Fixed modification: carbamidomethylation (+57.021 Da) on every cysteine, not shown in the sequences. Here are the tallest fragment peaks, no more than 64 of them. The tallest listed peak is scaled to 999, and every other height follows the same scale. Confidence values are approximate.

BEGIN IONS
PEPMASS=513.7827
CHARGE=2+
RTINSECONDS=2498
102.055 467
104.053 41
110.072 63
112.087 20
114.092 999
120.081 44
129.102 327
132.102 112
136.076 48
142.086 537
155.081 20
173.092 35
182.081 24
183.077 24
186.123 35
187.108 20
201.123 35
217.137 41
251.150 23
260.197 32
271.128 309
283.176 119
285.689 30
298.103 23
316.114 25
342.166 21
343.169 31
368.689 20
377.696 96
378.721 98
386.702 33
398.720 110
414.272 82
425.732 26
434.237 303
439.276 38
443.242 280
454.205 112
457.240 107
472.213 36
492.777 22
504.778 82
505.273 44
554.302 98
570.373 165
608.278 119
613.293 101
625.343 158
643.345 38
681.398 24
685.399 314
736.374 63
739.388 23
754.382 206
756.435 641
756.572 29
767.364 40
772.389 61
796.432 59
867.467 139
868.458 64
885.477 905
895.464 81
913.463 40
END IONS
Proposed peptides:
  (+42.01)-VEADRPGKL (confidence 99%)
Modified residues: acetylation on the N-terminus; Theoretical neutral mass: 1025.5506 Da; Precursor mass error: +0.3 ppm; Share of listed intensity explained: 74%; Cleavages seen: 7 of 8; Observed mass: 1025.551 Da
Marked peaks: 132.10: y1, 260.20: y2, 414.27: y4, 570.37: y5, 285.69: y5^2, 685.40: y6, 756.44: y7, 378.72: y7^2, 885.48: y8, 443.24: y8^2, 142.09: b1, 271.13: b2, 342.17: b3, 613.29: b5, 767.36: b7, 895.46: b8, 867.47: y8-H2O, 868.46: y8-NH3, 434.24: y8-H2O^2, 114.09: a1, 504.78: precursor-H2O^2, 505.27: precursor-NH3^2, 155.08: int PG, 186.12: int GK, 283.18: int PGK, 298.10: int EAD-H2O, 316.11: int EAD, 439.28: int RPGK, 472.21: int EADR, 102.06: imm(E), 112.09: imm(R-NH3)

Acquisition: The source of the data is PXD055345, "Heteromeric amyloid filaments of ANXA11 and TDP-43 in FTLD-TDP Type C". In terms of species, the sample is from Homo sapiens. Sample conditions: material: prefrontal cortex, sarkosyl-insoluble filament extract; clinical group: FTLD-TDP type C; extract: sarkosyl-insoluble, chymotrypsin digest; fraction: 1. Enzyme used for proteolysis: chymotrypsin. Precursors were fragmented using HCD; instrument: Q Exactive Plus.